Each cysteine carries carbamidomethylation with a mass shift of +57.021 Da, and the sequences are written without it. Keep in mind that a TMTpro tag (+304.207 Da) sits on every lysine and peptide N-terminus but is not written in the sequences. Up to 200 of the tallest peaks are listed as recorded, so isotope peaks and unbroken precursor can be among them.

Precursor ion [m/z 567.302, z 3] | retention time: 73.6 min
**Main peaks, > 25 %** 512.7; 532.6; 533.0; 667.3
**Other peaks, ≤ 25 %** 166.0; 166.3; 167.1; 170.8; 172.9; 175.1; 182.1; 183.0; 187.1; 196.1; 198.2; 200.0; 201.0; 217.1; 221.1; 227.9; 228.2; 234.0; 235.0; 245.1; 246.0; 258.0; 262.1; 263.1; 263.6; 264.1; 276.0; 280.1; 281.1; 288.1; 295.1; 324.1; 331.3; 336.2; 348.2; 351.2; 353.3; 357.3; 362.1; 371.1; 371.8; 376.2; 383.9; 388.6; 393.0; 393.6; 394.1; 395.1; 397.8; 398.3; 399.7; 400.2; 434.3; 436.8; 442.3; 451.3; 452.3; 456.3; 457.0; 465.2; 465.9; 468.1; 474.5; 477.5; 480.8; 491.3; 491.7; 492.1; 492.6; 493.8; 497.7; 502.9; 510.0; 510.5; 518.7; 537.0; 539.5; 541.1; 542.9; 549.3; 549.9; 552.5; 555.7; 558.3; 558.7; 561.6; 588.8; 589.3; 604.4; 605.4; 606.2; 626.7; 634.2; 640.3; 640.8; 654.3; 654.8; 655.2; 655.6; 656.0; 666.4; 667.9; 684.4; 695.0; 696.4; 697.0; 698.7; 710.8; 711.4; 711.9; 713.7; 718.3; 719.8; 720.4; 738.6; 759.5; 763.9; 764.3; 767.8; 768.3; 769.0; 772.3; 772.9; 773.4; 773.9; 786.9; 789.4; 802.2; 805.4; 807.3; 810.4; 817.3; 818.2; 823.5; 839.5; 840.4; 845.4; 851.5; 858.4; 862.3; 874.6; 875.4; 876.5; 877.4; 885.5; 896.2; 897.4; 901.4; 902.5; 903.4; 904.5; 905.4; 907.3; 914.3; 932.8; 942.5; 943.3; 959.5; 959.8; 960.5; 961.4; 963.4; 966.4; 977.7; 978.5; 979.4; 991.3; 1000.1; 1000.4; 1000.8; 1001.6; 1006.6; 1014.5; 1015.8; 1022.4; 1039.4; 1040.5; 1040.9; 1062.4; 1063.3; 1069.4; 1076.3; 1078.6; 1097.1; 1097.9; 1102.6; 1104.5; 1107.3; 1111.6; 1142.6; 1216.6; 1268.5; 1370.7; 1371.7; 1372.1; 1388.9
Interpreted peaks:
  166.0 y(1) +F
  280.1 y(2) +N
  959.5 y(9)
  604.4 b(3) +EAV
  456.3 b(6)++ +HGL
  491.7 b(7)++ +A
  588.8 b(9)++ +GH
  654.8 b(10)++ +M
  436.8 b(10)+++
  711.4 b(11)++ +I
  474.5 b(11)+++
  768.3 b(12)++ +N
  512.7 b(12)+++
  263.1 y(2)-NH3
Top hit: EAVHGLAGHMINF (90%)
Mods: only the fixed ones; Molecular formula: C70[13C]7H119N19[15N]2O20S; Calculated mass: 1698.8837 Da; Cleavages seen: 8 of 12; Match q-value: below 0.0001; Source protein: Dihydrolipoyl dehydrogenase (KY5_0322, A0A291Q0T0); Organism: Streptomyces formicae; Measured neutral mass: 1698.884 Da; Order not fixed by the main ion series: E1-V3, G5-L6, G8-H9

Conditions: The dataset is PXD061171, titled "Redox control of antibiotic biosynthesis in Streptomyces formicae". Derived from Streptomyces formicae. The peptides result from digestion with trypsin. For these measurements the instrument was Orbitrap Eclipse and fragmentation was done by CID. Low-resolution MS/MS; allow 0.5 m/z on fragment masses.